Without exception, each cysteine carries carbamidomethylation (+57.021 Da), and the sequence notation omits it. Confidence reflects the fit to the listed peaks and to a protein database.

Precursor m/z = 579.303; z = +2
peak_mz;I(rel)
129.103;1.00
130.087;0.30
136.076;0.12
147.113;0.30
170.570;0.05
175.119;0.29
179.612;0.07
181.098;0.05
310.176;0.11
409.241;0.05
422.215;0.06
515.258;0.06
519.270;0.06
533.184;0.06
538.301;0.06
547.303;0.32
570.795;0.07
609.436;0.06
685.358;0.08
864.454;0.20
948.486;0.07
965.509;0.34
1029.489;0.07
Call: KTTM[+15.9949]RDVYK
Reliability: 99%
Close rivals: none close
Cleavages seen: 4 of 8 | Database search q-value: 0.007 | Taxon: Homo sapiens | Measured neutral mass: 1156.591 Da | Residues whose order the peaks leave open: T2-D6
Identified fragments:
  129.103 y1-H2O
  130.087 y1-NH3
  136.076 Y immonium
  147.113 y1
  310.176 y2
  409.241 y3
  515.258 y8++
  547.303 prec-CH4SO++
  570.795 prec-NH3++
  685.358 b6-CH4SO
  864.454 y7-CH4SO
  965.509 y8-CH4SO
  1029.489 y8

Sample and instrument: Material from Homo sapiens was analysed. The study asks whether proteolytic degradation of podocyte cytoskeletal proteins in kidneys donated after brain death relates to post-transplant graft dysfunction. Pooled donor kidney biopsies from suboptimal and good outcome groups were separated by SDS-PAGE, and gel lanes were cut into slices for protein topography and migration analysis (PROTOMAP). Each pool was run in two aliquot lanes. Recorded for this sample: run type: fraction series; material: kidney cortex biopsy, pooled; fraction: gel slice 14. The digesting enzyme was trypsin. Acquisition instrument: Q Exactive HF.